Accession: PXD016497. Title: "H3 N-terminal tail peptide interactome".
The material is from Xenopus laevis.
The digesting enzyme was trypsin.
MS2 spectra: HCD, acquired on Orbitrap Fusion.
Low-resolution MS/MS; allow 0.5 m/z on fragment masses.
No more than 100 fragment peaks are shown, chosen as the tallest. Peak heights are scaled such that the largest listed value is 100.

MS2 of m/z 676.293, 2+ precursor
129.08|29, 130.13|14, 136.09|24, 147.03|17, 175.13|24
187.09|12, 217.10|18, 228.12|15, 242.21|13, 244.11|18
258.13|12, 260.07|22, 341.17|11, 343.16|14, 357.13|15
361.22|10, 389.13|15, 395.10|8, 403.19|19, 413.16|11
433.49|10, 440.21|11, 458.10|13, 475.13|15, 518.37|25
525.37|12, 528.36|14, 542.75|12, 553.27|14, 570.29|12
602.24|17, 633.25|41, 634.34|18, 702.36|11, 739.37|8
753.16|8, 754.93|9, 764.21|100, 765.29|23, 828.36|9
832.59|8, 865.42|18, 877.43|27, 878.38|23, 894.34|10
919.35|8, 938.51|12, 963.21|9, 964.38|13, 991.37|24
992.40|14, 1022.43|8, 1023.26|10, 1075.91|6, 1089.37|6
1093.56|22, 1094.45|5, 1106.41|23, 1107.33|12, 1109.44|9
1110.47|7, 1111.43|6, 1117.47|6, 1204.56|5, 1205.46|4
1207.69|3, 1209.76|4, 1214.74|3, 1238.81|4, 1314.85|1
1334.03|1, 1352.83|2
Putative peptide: GSTDNLMDDVER, probability 0.99
Monoisotopic mass: 1350.5722 Da
Bonds covered: 9 of 11
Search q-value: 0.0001
Observed mass: 1350.571 Da
Order taken from the database: G1-S2, V10-E11
Explained peaks: 764.21 [y6+]; 633.25 [y5+]; 877.43 [y7+]; 518.37 [y4+]; 991.37 [y8+]; 175.13 [y1+]; 765.29 [y6+ isotope]; 1106.41 [y9+]; 403.19 [y3+]; 634.34 [y5+ isotope]; 228.12 [b3-H2O+]; 475.13 [b5+]; 343.16 [b4-H2O+]; 992.40 [y8+ isotope]; 458.10 [b5-NH3+]; 1107.33 [y9+ isotope]; 570.29 [b6-H2O+]; 361.22 [b4+]; 1089.37 [y9-NH3+]; 1207.69 [y10+]